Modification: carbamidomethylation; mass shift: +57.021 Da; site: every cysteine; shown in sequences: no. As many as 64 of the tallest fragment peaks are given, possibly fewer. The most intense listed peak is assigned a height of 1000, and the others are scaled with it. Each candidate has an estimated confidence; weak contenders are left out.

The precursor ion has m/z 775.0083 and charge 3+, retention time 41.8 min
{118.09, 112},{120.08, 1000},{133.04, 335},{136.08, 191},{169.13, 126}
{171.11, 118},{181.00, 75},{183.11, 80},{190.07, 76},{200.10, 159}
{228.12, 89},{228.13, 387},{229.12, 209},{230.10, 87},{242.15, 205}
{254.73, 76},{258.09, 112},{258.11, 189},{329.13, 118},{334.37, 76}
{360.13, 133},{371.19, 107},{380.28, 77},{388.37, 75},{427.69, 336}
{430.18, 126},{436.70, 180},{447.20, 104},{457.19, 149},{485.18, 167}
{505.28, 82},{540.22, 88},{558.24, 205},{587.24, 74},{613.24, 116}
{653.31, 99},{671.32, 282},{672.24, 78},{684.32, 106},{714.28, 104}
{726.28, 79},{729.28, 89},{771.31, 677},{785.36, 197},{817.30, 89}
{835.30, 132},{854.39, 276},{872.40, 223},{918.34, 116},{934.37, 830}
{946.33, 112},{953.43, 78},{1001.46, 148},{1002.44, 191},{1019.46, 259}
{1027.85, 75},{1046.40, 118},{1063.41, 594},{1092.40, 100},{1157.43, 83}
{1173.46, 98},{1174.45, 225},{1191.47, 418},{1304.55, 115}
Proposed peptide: none found
Observed mass: 2322.003 Da

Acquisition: Proteolysis: trypsin. Instrument = Q Exactive.